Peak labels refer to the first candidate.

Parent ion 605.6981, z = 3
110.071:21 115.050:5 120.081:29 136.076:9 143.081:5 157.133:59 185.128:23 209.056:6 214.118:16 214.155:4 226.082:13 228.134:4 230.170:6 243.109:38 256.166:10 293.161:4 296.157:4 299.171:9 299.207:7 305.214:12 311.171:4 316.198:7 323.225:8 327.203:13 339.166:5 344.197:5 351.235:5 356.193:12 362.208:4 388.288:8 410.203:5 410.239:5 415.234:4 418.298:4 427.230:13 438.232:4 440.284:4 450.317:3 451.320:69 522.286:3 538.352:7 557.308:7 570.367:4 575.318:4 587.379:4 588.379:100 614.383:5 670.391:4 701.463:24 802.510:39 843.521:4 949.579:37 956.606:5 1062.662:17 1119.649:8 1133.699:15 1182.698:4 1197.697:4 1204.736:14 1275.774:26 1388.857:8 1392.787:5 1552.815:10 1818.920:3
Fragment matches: [(110.071, "immonium H"), (120.081, "immonium F"), (143.081, "internal AA"), (157.133, "a2"), (185.128, "b2"), (214.118, "internal AAA"), (228.134, "internal IN"), (243.109, "internal NQ"), (256.166, "internal IAA"), (299.171, "b3"), (305.214, "whole tag"), (327.203, "internal IAAA"), (344.197, "internal LFT-18"), (351.235, "y3^2+"), (356.193, "internal INQ"), (362.208, "internal LFT"), (410.203, "b4-17"), (427.230, "b4"), (451.320, "y1"), (570.367, "y2-18"), (588.379, "y2"), (701.463, "y3"), (802.510, "y4"), (949.579, "y5"), (1062.662, "y6"), (1133.699, "y7"), (1204.736, "y8"), (1275.774, "y9"), (1388.857, "y10")]
Rank 1: AINQIAAALFTIHK(tmtpro)
Assignment confidence: secure, 99%
Elemental formula: C78[13C]7H140N20[15N]2O21
Cleavages seen: 12 of 13
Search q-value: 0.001

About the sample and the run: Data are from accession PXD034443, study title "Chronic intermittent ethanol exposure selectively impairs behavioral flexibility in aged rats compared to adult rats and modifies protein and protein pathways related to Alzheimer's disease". Organism: Rattus norvegicus. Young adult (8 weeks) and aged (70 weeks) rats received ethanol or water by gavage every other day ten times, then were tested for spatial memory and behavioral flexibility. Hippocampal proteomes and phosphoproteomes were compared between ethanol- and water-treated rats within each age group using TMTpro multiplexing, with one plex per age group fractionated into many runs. Conditions of this sample: material: hippocampus; time: young adult (8 weeks old at start); tmt mix: ethanol gavage and water gavage rats; fraction: 24. Digestion protease: trypsin. Mass spectrometer: Q Exactive HF.